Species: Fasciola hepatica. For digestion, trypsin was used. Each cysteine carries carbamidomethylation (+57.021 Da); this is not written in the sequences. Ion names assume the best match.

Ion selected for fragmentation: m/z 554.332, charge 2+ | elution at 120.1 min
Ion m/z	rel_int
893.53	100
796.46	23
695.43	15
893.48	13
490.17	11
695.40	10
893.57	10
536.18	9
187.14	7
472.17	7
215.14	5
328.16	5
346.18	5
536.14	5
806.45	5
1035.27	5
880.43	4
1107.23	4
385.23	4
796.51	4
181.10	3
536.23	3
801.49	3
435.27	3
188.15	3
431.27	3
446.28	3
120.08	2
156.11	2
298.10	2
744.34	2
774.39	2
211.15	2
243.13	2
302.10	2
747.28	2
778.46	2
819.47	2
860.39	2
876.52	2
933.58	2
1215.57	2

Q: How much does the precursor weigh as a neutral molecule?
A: 1106.649 Da, which is the difference m/z − 1.00728 multiplied by 2.

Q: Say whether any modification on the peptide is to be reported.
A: None.

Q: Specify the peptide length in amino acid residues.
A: It has 9 residues.

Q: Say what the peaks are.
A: 120.08 -> immonium F | 215.14 -> b2 | 346.18 -> int. PTF | 435.27 -> y3 | 695.43 -> y5 | 778.46 -> y6-H2O | 796.46 -> y6 | 893.53 -> y7

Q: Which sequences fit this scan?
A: TLPTFLFLR
How sure: 95%

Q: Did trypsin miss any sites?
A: None.

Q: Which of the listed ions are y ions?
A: y3, y5, y6 and y7.

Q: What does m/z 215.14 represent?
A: At m/z 215.14: b2, corresponding to the first 2 residues (TL), charge 1+.

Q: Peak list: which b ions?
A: b2.